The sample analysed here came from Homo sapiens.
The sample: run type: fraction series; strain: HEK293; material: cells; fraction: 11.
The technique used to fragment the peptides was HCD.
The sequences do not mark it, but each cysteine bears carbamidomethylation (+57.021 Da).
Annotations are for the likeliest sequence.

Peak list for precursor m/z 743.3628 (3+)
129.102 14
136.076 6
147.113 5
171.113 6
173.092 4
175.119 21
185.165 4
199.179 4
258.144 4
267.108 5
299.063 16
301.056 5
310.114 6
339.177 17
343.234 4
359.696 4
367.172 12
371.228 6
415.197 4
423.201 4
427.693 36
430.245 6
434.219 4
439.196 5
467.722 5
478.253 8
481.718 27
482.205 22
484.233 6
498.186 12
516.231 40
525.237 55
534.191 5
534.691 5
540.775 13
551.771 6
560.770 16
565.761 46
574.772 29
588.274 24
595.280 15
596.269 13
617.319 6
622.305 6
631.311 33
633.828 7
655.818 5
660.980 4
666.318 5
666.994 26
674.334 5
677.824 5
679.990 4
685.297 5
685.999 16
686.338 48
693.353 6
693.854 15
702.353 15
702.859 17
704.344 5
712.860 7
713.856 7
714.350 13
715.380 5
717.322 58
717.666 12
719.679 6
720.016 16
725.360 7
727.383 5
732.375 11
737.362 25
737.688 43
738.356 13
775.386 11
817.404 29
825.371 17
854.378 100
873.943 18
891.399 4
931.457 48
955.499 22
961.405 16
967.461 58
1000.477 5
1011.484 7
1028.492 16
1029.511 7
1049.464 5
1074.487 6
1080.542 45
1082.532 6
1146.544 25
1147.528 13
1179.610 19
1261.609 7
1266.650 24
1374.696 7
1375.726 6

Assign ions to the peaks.
136.076 Imm-Y; 173.092 b2; 175.119 y1; 267.108 int. EH; 310.114 int. GHD; 339.177 a4; 367.172 b4; 423.201 int. GHDI; 427.693 y6²⁺; 481.718 b9²⁺; 482.205 b5; 484.233 y7²⁺; 516.231 b10-H2O²⁺; 525.237 b10²⁺; 540.775 y8²⁺; 565.761 b11-H2O²⁺; 574.772 b11²⁺; 588.274 y4; 595.280 b6; 622.305 b12-H2O²⁺; 631.311 b12²⁺; 633.828 y10²⁺; 666.994 y16³⁺; 685.999 y17³⁺; 693.353 y11-H2O²⁺; 693.854 y11-NH3²⁺; 702.353 y11²⁺; 702.859 y11²⁺ M+1; 717.322 y5; 719.679 y18³⁺; 720.016 y18³⁺ M+1; 737.362 precursor-H2O³⁺; 737.688 precursor-NH3³⁺; 817.404 y13²⁺; 825.371 b8; 854.378 y6; 873.943 y14²⁺; 931.457 y15²⁺; 967.461 y7; 1028.492 y17²⁺; 1049.464 b10; 1080.542 y8; 1179.610 y9; 1261.609 b12; 1266.650 y10; 1374.696 b13

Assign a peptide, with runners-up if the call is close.
- ATGHDITEHSVLIHEYYSR [high]